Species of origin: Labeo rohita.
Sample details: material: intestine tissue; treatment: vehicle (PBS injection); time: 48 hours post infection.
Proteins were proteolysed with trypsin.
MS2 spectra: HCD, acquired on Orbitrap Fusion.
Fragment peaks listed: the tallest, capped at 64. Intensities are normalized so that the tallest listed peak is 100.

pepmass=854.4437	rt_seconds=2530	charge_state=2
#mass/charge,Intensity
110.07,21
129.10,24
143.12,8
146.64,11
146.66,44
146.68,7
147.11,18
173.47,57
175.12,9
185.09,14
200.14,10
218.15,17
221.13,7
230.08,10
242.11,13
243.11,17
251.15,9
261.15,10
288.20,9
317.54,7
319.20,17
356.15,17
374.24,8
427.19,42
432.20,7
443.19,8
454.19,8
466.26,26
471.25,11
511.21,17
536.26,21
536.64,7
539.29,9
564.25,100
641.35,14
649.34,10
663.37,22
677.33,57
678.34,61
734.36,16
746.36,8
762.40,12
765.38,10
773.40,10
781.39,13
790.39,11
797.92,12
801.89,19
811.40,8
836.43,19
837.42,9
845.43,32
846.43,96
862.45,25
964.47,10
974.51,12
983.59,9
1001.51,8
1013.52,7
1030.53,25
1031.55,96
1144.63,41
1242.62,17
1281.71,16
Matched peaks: 147.11 (y1), 218.15 (y2), 319.20 (y3), 466.26 (y4), 678.34 (y6), 846.43 (y8), 1031.55 (y10), 1144.63 (y11), 641.35 (y12(2+)), 762.40 (y15(2+)), 797.92 (y16(2+)), 185.09 (b2), 242.11 (b3), 356.15 (b4), 427.19 (b5), 564.25 (b6), 677.33 (b7), 734.36 (b8), 862.45 (b9), 1030.53 (b11), 1242.62 (b13), 781.39 (b16(2+)), 129.10 (y1-H2O), 200.14 (y2-H2O), 471.25 (b10-H2O(2+)), 536.26 (a6), 649.34 (a7), 845.43 (prec-H2O(2+)), 243.11 (int. AGN), 251.15 (int. HI), 110.07 (imm. H)
Sequence: (+42.01)-AAGNAHIGKPAPDFTAK
How sure: almost certain
Modifications: acetylation on the N-terminus
Formula: C76H118N22O23
Theoretical neutral mass: 1706.8740 Da
Error: -0.7 ppm
Intensity explained: 68%
Protein: thioredoxin-dependent peroxiredoxin (ROHU_009291, A0A498M0B1)
Location: 2-18
Taxon: Labeo rohita
Observed mass: 1706.873 Da
Order not shown by the fragments: P10-A11, P12-D13